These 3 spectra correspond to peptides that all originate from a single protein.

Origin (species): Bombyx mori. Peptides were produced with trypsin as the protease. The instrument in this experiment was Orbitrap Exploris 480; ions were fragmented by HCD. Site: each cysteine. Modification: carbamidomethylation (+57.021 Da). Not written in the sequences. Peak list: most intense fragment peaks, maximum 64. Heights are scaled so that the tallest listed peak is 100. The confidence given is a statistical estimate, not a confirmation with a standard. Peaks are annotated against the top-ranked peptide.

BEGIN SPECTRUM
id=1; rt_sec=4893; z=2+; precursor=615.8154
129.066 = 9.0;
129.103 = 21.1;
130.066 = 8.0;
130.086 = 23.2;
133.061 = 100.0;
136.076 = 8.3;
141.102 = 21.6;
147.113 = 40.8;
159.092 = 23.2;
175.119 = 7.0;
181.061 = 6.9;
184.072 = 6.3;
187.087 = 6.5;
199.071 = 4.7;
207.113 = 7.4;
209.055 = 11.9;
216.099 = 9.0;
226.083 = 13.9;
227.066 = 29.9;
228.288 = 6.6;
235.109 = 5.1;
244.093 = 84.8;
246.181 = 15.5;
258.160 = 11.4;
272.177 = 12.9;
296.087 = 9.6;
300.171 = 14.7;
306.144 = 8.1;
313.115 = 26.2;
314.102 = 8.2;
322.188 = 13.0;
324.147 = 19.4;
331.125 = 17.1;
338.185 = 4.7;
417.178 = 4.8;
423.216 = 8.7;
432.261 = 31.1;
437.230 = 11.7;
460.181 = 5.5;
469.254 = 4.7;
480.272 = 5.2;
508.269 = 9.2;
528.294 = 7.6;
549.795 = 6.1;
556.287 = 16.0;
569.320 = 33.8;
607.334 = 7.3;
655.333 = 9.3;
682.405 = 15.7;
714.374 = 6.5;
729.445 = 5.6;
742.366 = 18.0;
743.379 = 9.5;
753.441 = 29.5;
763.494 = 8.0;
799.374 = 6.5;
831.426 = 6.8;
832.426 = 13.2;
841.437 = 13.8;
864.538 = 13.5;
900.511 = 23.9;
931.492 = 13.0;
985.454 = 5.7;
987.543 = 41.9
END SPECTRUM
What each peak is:
- 147.113: y1 +K
- 246.181: y2 +V
- 432.261: y3 +W
- 569.320: y4 +H
- 682.405: y5 +L
- 753.441: y6 +A
- 900.511: y7 +F
- 987.543: y8 +S
- 244.093: b2 +DQ
- 331.125: b3 +S
- 799.374: b7
- 985.454: b8 +W
- 129.103: y1-H2O
- 130.086: y1-NH3
- 549.795: y9-NH3(2+)
- 226.083: b2-H2O
- 227.066: b2-NH3
- 313.115: b3-H2O
- 314.102: b3-NH3
- 460.181: b4-H2O
- 216.099: a2
- 207.113: int(SF-CO)
- 235.109: int(SF)
- 306.144: int(SFA)
- 322.188: int(ALH)
- 324.147: int(HW)
- 423.216: int(HWV)
- 437.230: int(LHW)
- 469.254: int(FALH)
- 508.269: int(ALHW)
- 159.092: Imm-W
Proposed peptide: DQSFALHWVK (confident)

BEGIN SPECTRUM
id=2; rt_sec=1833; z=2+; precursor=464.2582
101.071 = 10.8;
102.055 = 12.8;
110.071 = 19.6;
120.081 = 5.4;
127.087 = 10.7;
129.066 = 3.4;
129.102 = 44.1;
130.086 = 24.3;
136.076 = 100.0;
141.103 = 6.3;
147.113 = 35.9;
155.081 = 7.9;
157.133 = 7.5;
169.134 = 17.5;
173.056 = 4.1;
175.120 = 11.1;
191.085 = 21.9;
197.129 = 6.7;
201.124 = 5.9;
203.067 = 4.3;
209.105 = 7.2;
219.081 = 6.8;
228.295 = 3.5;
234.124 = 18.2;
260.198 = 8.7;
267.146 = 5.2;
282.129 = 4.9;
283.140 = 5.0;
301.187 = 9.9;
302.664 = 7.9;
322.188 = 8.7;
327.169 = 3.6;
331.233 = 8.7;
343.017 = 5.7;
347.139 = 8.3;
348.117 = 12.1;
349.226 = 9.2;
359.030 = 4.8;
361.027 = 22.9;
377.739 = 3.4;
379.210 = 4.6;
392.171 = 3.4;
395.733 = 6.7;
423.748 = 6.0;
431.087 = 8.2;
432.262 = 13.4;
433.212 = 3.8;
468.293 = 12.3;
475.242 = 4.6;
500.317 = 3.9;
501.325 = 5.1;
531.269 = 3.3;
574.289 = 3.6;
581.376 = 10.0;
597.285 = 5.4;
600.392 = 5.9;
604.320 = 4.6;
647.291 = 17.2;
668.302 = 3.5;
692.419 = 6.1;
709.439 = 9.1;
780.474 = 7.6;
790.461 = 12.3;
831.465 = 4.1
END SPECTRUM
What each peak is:
- 147.113: y1 +K
- 260.198: y2 +L
- 331.233: y3 +A
- 468.293: y4 +H
- 581.376: y5 +I
- 709.439: y6 +Q
- 780.474: y7 +A
- 219.081: b2 +M[+15.9949]A
- 347.139: b3 +Q
- 597.285: b5 +IH
- 129.102: y1-H2O
- 130.086: y1-NH3
- 692.419: y6-NH3
- 155.081: b2-CH4SO
- 283.140: b3-CH4SO
- 604.320: b6-CH4SO
- 191.085: a2
- 432.262: precursor-CH4SO(2+)
- 322.188: int(IHA)
- 379.210: int(QIH)
- 101.071: Imm-Q
- 110.071: Imm-H
Proposed peptide: M[+15.9949]AQIHALK (confident)

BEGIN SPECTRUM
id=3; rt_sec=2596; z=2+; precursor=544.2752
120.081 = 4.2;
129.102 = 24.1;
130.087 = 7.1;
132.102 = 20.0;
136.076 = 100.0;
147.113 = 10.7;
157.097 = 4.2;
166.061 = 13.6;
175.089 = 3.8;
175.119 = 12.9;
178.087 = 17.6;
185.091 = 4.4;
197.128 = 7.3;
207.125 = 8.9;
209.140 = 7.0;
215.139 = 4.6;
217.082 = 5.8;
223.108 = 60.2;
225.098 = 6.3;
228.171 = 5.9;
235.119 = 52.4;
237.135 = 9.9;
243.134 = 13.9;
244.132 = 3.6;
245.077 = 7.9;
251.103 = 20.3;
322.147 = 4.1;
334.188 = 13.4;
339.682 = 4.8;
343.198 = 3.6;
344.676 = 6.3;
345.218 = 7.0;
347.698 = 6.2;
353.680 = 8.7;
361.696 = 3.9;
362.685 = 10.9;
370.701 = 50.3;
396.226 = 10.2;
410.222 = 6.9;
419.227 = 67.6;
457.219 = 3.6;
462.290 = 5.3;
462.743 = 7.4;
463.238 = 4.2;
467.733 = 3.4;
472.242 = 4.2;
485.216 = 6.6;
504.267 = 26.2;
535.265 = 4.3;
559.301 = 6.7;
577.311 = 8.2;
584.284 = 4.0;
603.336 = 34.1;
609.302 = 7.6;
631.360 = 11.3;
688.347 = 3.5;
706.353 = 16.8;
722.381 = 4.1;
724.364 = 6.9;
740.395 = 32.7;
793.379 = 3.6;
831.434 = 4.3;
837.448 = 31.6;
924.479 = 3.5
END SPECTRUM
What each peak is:
- 132.102: y1 +L
- 504.267: y4 +KDE
- 603.336: y5 +V
- 740.395: y6 +H
- 370.701: y6(2+)
- 837.448: y7 +P
- 419.227: y7(2+)
- 924.479: y8 +S
- 462.743: y8(2+)
- 251.103: b2 +YS
- 485.216: b4 +PH
- 584.284: b5 +V
- 243.134: y2-H2O
- 722.381: y6-H2O
- 361.696: y6-H2O(2+)
- 410.222: y7-H2O(2+)
- 223.108: a2
- 457.219: a4
- 535.265: precursor-H2O(2+)
- 157.097: int(SP-CO)
- 185.091: int(SP)
- 207.125: int(PH-CO)
- 209.140: int(HV-CO)
- 217.082: int(DE-CO)
- 228.171: int(VK)
- 235.119: int(PH)
- 237.135: int(HV)
- 245.077: int(DE)
- 334.188: int(PHV)
- 343.198: int(VKD)
- 472.242: int(VKDE)
- 577.311: int(PHVKD)
- 706.353: int(PHVKDE)
- 136.076: Imm-Y
Proposed peptide: YSPHVKDEL (confident)

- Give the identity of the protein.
  Carboxylic ester hydrolase (Bmcce-7, E1CGA6).

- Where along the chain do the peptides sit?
  DQSFALHWVK (175-184), MAQIHALK (415-422), YSPHVKDEL (550-558).

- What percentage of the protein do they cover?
  The peptides cover 27 of the 558 residues, i.e. 5%.